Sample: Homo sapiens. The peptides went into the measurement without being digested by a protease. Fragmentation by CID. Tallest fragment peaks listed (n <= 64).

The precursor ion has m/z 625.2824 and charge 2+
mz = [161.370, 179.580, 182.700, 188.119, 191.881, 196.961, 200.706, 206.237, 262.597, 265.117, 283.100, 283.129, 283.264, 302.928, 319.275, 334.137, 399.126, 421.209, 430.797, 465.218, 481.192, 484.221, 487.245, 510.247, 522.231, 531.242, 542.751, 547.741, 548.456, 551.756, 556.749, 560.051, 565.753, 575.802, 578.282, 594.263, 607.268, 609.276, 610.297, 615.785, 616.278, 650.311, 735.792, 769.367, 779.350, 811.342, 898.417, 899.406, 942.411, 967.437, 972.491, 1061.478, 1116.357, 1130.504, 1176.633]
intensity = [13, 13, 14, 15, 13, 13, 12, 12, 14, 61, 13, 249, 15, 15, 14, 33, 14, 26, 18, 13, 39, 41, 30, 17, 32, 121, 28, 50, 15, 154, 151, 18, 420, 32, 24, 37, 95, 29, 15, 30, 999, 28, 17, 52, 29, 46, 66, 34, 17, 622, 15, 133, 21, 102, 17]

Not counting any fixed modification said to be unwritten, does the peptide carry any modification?
Negative.

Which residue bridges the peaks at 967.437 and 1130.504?
The match is tyrosine (Y): gap 163.067, residue mass 163.063.

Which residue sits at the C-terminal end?
T = threonine.

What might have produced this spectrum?
TSYEKSDGVYT, near certain

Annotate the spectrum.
{"265.117": "y(2)-18", "283.129": "y(2)", "334.137": "b(3)-18", "421.209": "y(4)-18", "481.192": "b(4)", "484.221": "b(9)^2", "522.231": "y(9)-18^2", "531.242": "y(9)^2", "556.749": "b(10)-18^2", "565.753": "b(10)^2", "616.278": "parent-18^2", "769.367": "y(7)", "811.342": "b(7)", "898.417": "y(8)", "967.437": "b(9)", "1061.478": "y(9)", "1130.504": "b(10)"}

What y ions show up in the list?
y2, y7, y8 and y9.

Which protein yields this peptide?
High affinity immunoglobulin epsilon receptor subunit gamma (FCER1G, P30273), residues 56 to 66.